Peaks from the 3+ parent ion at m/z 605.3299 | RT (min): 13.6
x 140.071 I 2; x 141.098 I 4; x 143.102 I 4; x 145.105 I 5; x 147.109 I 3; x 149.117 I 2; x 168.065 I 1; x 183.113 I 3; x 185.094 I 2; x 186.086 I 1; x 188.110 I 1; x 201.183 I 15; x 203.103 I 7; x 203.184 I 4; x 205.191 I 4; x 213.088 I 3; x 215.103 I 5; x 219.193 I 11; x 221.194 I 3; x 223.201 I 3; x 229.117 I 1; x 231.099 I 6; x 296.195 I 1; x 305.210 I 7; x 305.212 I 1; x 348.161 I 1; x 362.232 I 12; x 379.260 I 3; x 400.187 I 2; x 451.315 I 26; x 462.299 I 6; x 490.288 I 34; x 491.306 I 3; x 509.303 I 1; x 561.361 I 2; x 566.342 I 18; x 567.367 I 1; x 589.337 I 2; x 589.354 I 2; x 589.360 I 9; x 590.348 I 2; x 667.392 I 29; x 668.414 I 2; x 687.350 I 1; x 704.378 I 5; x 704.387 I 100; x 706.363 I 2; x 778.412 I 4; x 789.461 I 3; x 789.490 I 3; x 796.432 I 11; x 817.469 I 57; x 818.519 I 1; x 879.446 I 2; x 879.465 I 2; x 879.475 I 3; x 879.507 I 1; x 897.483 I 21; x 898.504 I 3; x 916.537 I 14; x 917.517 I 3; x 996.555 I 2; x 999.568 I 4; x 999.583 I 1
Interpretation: [iTRAQ8plex]-GQVDLVTETDK[iTRAQ8plex] picked at isotope +1 0.90
Modified residues: an iTRAQ 8-plex tag on the N-terminus and an iTRAQ 8-plex tag on K11
Chemical formula: C64[13C]14H133N19[15N]2O27
Backbone bonds with an ion: 10 of 10
Order not fixed by the main ion series: none
Marked peaks: 704.387 b4 | 817.469 b5 | 490.288 b2 | 667.392 y3 | 451.315 y1 | 897.483 y5 | 566.342 y2 | 916.537 b6 | 362.232 b1 | 796.432 y4 | 589.360 b3 | 462.299 a2 | 215.103 internal VD | 778.412 y4-H2O | 879.475 y5-H2O | 561.361 a3 | 996.555 y6 | 229.117 internal DL | 999.583 b7-H2O | 305.212 cleaved tag | 687.350 b4-NH3

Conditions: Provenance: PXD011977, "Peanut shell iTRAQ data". The specimen is from Arachis hypogaea. Sample conditions: run type: fraction series; material: shell; extract: high-pH reversed-phase peptide fraction; itraq channels: mixed treatment conditions. The sample was digested using trypsin. Run on TripleTOF 5600.